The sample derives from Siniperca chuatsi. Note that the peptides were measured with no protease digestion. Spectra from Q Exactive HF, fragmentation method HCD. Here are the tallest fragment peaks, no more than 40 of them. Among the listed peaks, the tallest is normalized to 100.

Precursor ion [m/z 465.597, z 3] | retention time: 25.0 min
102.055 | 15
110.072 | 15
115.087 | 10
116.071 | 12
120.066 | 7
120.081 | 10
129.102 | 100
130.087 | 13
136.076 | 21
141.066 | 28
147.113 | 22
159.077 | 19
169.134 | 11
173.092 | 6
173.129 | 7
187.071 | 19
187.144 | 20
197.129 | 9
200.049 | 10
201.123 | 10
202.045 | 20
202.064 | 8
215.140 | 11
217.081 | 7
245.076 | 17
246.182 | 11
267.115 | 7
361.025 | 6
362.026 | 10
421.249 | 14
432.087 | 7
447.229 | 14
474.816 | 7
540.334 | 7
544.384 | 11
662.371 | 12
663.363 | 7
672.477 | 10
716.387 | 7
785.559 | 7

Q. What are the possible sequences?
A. ADEMYLKGKLVK
How sure: 99%

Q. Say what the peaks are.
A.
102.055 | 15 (immonium E)
110.072 | 15 (unassigned)
115.087 | 10 (unassigned)
116.071 | 12 (unassigned)
120.066 | 7 (unassigned)
120.081 | 10 (unassigned)
129.102 | 100 (y1-18)
130.087 | 13 (y1-17)
136.076 | 21 (immonium Y)
141.066 | 28 (unassigned)
147.113 | 22 (y1)
159.077 | 19 (a2)
169.134 | 11 (unassigned)
173.092 | 6 (unassigned)
173.129 | 7 (unassigned)
187.071 | 19 (b2)
187.144 | 20 (unassigned)
197.129 | 9 (unassigned)
200.049 | 10 (unassigned)
201.123 | 10 (unassigned)
202.045 | 20 (unassigned)
202.064 | 8 (unassigned)
215.140 | 11 (unassigned)
217.081 | 7 (unassigned)
245.076 | 17 (unassigned)
246.182 | 11 (y2)
267.115 | 7 (unassigned)
361.025 | 6 (unassigned)
362.026 | 10 (unassigned)
421.249 | 14 (unassigned)
432.087 | 7 (unassigned)
447.229 | 14 (unassigned)
474.816 | 7 (y8(2+))
540.334 | 7 (y9(2+))
544.384 | 11 (y5)
662.371 | 12 (y11(2+))
663.363 | 7 (unassigned)
672.477 | 10 (y6)
716.387 | 7 (unassigned)
785.559 | 7 (y7)